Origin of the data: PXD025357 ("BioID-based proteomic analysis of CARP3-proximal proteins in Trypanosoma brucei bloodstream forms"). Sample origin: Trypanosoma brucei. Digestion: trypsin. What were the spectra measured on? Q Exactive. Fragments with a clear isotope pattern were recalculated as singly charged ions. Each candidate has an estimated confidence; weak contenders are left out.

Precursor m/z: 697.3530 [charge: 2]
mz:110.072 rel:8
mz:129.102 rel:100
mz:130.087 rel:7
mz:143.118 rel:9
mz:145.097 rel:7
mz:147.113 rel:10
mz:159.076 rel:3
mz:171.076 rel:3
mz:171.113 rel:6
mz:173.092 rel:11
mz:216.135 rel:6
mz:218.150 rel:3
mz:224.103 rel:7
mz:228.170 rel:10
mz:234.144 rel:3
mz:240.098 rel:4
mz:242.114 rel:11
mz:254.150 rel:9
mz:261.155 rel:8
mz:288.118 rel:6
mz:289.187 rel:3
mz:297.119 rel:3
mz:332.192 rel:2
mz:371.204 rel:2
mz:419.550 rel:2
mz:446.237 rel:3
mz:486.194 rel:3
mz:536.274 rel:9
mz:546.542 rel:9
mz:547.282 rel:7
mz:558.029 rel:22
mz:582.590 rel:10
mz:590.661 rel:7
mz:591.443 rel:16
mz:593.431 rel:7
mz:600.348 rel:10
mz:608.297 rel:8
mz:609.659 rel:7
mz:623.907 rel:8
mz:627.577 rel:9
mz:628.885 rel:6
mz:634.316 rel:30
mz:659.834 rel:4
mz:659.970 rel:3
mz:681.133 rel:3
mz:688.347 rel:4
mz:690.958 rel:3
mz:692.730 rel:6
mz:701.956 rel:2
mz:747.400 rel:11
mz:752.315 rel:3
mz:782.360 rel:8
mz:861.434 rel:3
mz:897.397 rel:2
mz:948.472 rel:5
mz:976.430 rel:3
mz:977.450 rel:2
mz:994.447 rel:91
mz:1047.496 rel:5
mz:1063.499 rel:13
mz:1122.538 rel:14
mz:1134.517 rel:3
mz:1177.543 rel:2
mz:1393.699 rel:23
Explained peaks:
  147.113 y1
  218.150 y2
  289.187 y3
  897.397 y8
  994.447 y9
  1122.538 y10
  173.092 b2
  129.102 y1-H2O
  130.087 y1-NH3
  976.430 y9-H2O
  254.150 b3-H2O
  145.097 a2
  688.347 precursor-H2O 2+
  1393.699 precursor
Candidate: ATVKPDSYNEAAK
Estimated confidence: 99%
Mods: none
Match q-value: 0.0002
Stretches of unproven order: A1-T2, D6-E10